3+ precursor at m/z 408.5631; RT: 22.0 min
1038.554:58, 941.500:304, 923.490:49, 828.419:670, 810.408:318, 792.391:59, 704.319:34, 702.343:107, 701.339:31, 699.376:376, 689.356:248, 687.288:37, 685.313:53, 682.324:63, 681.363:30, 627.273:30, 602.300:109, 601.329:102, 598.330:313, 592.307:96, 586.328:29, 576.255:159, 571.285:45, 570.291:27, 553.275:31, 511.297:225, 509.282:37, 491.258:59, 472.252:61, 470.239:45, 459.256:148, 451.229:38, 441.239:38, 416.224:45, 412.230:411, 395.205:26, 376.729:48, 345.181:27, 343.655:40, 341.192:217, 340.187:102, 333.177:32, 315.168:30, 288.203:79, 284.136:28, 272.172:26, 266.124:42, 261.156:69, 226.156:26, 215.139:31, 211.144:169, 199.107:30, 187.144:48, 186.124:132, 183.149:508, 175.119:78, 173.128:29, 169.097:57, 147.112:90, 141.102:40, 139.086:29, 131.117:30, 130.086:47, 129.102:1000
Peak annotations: 147.11: y_1+, 341.19: y_2+, 412.23: y_3+, 511.30: y_4+, 598.33: y_5+, 699.38: y_6+, 828.42: y_7+, 941.50: y_8+, 1038.55: y_9+, 186.12: b_2+, 129.10: y_1-H2O+, 130.09: y_1-NH3+, 395.21: y_3-NH3+, 681.36: y_6-H2O+, 810.41: y_7-H2O+, 923.49: y_8-H2O+, 169.10: b_2-NH3+, 183.15: int. PI-CO, 211.14: int. PI, 226.16: int. KP, 266.12: int. AH[Carbamidomethyl], 340.19: int. PIE
Interpretation: GKPIETSVAH[Carbamidomethyl]K
Conf.: likely
Measured neutral mass: 1222.667 Da

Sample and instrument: Sample details: organism: Cuerna striata; material: spermatostyles (pooled from several males); extract: SDS-PAGE gel slice, in-gel tryptic digest; fraction: gel slice 3. For digestion, trypsin was used. These spectra were measured on Orbitrap Fusion Lumos.